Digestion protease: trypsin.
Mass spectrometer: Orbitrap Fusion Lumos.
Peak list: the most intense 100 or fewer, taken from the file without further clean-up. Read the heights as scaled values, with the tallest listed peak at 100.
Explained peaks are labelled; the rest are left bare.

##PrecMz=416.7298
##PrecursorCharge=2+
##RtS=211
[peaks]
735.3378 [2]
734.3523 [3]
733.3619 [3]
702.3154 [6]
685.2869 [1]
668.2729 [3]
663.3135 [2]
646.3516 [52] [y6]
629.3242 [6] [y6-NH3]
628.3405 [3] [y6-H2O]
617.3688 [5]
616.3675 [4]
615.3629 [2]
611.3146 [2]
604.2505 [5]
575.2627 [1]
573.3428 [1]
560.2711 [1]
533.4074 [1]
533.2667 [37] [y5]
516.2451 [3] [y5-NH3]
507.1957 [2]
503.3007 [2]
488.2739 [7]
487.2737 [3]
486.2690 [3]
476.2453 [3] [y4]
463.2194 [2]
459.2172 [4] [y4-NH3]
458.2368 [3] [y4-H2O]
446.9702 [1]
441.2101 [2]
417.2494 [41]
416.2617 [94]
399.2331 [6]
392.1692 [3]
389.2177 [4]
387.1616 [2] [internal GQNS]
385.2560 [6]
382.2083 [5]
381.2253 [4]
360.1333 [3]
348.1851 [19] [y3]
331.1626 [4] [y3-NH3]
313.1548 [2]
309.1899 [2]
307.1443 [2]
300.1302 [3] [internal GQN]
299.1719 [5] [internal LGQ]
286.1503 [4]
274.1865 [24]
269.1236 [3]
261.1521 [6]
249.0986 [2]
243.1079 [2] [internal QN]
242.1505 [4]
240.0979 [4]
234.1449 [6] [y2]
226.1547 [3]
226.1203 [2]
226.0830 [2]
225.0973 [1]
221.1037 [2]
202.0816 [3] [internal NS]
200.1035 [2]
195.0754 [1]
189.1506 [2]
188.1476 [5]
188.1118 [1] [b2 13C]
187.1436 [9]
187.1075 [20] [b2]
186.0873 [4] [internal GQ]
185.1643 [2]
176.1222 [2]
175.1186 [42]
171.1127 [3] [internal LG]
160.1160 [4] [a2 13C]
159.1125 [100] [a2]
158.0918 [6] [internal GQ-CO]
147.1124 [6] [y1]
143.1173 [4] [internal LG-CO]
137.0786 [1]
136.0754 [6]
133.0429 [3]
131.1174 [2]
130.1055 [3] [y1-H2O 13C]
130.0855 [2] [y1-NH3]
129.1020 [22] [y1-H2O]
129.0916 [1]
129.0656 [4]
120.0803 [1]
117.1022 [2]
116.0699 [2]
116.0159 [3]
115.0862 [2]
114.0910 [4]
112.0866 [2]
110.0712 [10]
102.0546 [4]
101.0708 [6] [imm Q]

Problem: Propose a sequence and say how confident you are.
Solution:
1. SVLGQNSK (0.99)